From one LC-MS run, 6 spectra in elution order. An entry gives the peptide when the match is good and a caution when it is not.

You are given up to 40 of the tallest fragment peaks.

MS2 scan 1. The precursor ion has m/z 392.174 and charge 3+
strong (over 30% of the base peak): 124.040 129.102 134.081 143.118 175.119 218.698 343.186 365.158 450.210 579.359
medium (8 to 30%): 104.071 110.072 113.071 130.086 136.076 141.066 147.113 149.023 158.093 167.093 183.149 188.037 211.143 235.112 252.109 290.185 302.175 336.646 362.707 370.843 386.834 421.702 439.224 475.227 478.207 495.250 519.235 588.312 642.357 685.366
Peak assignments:
- y1+, 175.119
- y4+, 478.207
- y5++, 336.646
- y6++, 365.158
- y7++, 421.702
- y8++, 450.210
- y1-NH3+, 158.093
- b2-CH4SO+, 141.066
- precursor-CH4SO+++, 370.843
- immonium H, 110.072
ID: M(ox)GAGLGH(cam)GMDR
Estimated confidence: moderate, 70%
Other possibilities: another sequence or form [very low, 30%]

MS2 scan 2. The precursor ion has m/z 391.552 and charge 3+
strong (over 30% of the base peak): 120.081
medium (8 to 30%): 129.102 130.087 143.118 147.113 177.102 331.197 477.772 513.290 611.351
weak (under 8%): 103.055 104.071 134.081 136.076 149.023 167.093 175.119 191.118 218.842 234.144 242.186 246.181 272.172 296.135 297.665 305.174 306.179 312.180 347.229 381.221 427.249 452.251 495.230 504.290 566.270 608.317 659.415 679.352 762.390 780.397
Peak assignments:
- y1+, 147.113
- y2+, 246.181
- y3+, 347.229
- y7+, 659.415
- y8++, 427.249
- y9++, 477.772
- y10++, 513.290
- y1-H2O+, 129.102
- y1-NH3+, 130.087
- y10-H2O++, 504.290
- a2+, 191.118
- int. TH(cam), 296.135
- immonium F, 120.081
ID: FATH(cam)GAALTVK
Estimated confidence: moderate, 70%
Other possibilities: another sequence or form [very low, 30%]

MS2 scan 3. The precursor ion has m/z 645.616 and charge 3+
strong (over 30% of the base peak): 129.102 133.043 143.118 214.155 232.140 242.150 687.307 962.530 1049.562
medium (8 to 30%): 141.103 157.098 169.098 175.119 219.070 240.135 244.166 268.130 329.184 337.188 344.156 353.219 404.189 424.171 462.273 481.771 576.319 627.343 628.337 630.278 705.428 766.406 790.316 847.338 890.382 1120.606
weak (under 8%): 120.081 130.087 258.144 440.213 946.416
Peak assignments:
- y1+, 175.119
- y2+, 232.140
- y4+, 404.189
- y6+, 687.307
- y6++, 344.156
- y7+, 847.338
- y7++, 424.171
- y8+, 946.416
- b2+, 157.098
- a2+, 129.102
- immonium C(cam), 133.043
ID: GVSGSC(cam)NIDVVC(cam)PE(cam)GDGR
Estimated confidence: very low, 30%
Other possibilities: GVSGSC(cam)NIDVVC(cam)PEGD(cam)GR [very low, 10%]; another sequence or form [low, 60%]
Same sequence; the site is what is uncertain.

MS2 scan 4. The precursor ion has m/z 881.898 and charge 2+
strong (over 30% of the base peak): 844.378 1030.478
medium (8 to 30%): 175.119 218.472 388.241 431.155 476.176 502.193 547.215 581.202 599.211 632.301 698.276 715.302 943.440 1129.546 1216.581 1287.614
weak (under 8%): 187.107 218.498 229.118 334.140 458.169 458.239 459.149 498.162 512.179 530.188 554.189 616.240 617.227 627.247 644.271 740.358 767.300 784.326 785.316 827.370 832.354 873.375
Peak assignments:
- y1+, 175.119
- y4+, 458.239
- y6+, 632.301
- y8+, 844.378
- y9+, 943.440
- y10+, 1030.478
- y11+, 1129.546
- y12+, 1216.581
- y13+, 1287.614
- b4+, 476.176
- b5+, 547.215
- b4-H2O+, 458.169
- b4-NH3+, 459.149
- b5-NH3+, 530.188
- b6-H2O+, 616.240
- b7-H2O+, 715.302
- a3+, 334.140
- precursor-NH3++, 873.375
- int. SV, 187.107
ID: TD(-h2o)YNASVSVPDSSGPER
Estimated confidence: low, 55%
Other possibilities: T(-h2o)DYNASVSVPDSSGPER [very low, 35%]
Same sequence; the site is what is uncertain.

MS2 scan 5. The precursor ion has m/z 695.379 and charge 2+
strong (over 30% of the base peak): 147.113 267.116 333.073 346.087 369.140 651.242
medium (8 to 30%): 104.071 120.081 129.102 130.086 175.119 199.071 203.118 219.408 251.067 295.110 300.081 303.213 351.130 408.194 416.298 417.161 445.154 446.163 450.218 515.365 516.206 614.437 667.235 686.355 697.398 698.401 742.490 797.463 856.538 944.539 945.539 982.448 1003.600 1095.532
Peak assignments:
- y1+, 175.119
- y2+, 303.213
- y3+, 416.298
- y4+, 515.365
- y5+, 614.437
- y6+, 742.490
- y7+, 856.538
- y8+, 1003.600
- b2+, 199.071
- b4-H2O+, 369.140
- b5-H2O+, 516.206
- immonium F, 120.081
ID: TN(-nh3)STFNQVVLKR
Estimated confidence: moderate, 75%
Other possibilities: another sequence or form [very low, 25%]

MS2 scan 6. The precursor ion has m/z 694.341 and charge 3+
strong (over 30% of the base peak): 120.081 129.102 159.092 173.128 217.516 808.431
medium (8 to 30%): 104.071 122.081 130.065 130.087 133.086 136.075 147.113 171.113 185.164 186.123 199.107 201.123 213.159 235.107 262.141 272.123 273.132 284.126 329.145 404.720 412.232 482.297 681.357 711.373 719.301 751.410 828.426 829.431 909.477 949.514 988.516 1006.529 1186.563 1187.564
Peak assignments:
- y1+, 147.113
- y3+, 412.232
- y6+, 711.373
- y7+, 808.431
- y7++, 404.720
- y8+, 909.477
- y9+, 1006.529
- b3+, 272.123
- y1-NH3+, 130.087
- y9-H2O+, 988.516
- a2+, 129.102
- int. PT-CO, 171.113
- int. PT, 199.107
- int. PGE, 284.126
- immonium F, 120.081
- immonium W, 159.092
ID: VGDFGDAINWPTPGEIAH(cam)K
Estimated confidence: low, 40%
Other possibilities: another sequence or form [low, 60%]

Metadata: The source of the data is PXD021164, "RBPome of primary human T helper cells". Sampled organism(s): Homo sapiens. Experimental condition: material: CD4+ T helper cells (TH0 culture); treatment: UV crosslinking; extract: oligo-dT RNA interactome capture eluate, RNase treated. Proteolysis: trypsin. Recorded with HCD fragmentation (instrument: Q Exactive HF).